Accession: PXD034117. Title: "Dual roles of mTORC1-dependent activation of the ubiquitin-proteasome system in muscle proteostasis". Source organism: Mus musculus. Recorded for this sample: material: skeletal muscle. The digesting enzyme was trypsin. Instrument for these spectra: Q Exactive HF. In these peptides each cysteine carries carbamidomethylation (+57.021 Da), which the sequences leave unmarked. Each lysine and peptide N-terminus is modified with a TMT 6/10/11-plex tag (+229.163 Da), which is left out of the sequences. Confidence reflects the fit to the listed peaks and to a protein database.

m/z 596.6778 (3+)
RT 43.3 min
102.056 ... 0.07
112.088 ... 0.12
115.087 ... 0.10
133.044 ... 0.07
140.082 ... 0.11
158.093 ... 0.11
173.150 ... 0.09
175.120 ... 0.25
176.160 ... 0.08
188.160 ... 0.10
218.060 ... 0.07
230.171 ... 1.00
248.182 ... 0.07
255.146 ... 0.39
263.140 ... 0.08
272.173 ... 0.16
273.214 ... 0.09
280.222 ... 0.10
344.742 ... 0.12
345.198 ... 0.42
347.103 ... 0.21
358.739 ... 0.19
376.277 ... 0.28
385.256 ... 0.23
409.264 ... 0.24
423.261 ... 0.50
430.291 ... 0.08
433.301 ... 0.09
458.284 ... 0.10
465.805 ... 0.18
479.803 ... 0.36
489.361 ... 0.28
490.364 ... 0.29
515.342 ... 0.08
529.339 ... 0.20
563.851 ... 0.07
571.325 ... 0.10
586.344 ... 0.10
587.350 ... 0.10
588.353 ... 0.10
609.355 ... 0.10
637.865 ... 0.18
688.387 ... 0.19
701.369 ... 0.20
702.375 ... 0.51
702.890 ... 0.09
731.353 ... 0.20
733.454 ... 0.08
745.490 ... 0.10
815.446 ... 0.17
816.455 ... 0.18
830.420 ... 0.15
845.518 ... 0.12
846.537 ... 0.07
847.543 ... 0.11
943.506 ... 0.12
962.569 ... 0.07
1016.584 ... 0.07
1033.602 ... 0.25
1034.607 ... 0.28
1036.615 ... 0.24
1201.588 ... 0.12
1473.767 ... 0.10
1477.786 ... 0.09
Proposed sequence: KEELVCGELPR
Reliability: very strong, 99%
Runners-up: none in contention
Mods: only the fixed ones | Chemical formula: C72[13C]8H136N18[15N]2O23S | Calculated monoisotopic mass: 1787.0017 Da | Intensity explained: 44% | Bond coverage: 10 of 10 | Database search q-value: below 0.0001 | Neutral mass: 1787.012 Da | Stretches of unproven order: none
Ions assigned:
102.056  Imm-E
112.088  Imm-R-NH3
133.044  Imm-C(cam)
158.093  y1-NH3
175.120  y1
230.171  intact tag
255.146  y2-NH3
272.173  y2
347.103  int(CGE)
358.739  b2++
385.256  y3
423.261  b3++
479.803  b4++
529.339  b5++
571.325  y5
609.355  b6++
637.865  b7++
731.353  y6
830.420  y7
845.518  b3
943.506  y8
1201.588  y10